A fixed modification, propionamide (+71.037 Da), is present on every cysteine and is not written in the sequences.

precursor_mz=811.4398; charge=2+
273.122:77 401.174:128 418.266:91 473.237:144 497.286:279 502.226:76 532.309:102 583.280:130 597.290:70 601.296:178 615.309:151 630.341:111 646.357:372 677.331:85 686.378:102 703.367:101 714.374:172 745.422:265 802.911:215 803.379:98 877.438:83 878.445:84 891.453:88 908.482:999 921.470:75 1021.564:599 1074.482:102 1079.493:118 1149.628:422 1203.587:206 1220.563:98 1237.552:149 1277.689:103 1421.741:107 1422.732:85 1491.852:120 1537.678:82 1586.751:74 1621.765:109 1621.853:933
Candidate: VTSGQQIYVNNALSK (almost certain, 99%)
Elemental formula: C70H116N20O24
Monoisotopic mass: 1620.8471 Da
Explained intensity: 70%
Bond coverage: 9 of 14
Precursor neutral mass: 1620.865 Da
Order not shown by the fragments: V1-T2, S3-G4, A12-K15
Assignments: 273.122 -> internal-SGQ, 418.266 -> y4, 473.237 -> b5, 532.309 -> y5, 583.280 -> b6-H2O, 601.296 -> b6, 630.341 -> y11-H2O++, 646.357 -> y6, 714.374 -> b7, 745.422 -> y7, 802.911 -> precursor-NH3++, 877.438 -> b8, 878.445 -> b8 isotope, 891.453 -> y8-NH3, 908.482 -> y8, 1021.564 -> y9, 1149.628 -> y10, 1277.689 -> y11, 1421.741 -> y13, 1621.853 -> precursor

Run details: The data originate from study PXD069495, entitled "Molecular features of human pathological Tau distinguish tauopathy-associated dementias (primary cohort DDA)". Biological source: Homo sapiens. Experimental condition: material: cerebral cortex; clinical group: chronic traumatic encephalopathy; extract: sarkosyl-insoluble fraction. Peptides were generated by digestion with trypsin. Measurements were performed with timsTOF Pro as the instrument.